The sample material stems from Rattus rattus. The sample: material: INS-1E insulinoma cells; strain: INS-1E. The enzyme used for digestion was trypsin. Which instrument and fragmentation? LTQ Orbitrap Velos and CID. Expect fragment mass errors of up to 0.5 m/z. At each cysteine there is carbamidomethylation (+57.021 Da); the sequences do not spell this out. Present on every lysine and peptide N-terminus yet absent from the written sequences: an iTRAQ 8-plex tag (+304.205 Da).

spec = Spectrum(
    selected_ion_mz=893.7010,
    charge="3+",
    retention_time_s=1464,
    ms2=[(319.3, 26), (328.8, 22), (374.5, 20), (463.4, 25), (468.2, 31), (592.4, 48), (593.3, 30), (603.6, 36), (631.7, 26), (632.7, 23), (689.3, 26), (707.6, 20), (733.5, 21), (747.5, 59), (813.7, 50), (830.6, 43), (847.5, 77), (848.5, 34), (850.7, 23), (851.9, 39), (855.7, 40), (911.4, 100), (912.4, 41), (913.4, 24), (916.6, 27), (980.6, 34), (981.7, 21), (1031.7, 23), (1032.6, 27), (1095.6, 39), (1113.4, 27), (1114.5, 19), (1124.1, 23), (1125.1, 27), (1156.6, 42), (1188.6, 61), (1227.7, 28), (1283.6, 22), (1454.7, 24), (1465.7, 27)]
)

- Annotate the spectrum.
  463.4 = y3, 468.2 = b1, 592.4 = y4, 603.6 = a2, 631.7 = b2, 689.3 = y5-H2O, 707.6 = y5, 847.5 = b4-H2O, 848.5 = b4-H2O isotope, 850.7 = y14^2, 911.4 = y7, 912.4 = y7 isotope, 980.6 = b5, 981.7 = b5 isotope, 1095.6 = b6, 1113.4 = y9, 1114.5 = y9 isotope, 1454.7 = y12-NH3

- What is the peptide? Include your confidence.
  1. YYM[Oxidation]SDDISRDSDGM[Oxidation]DEQCR: 99%

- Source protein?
  Transcriptional regulator ATRX (Atrx, A0A8I6GFB1, Rattus norvegicus), residues 202 to 220.

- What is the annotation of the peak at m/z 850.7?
  It is y14^2 at m/z 850.7: the last 14 residues (DISRDSDGMDEQCR), charge 2+.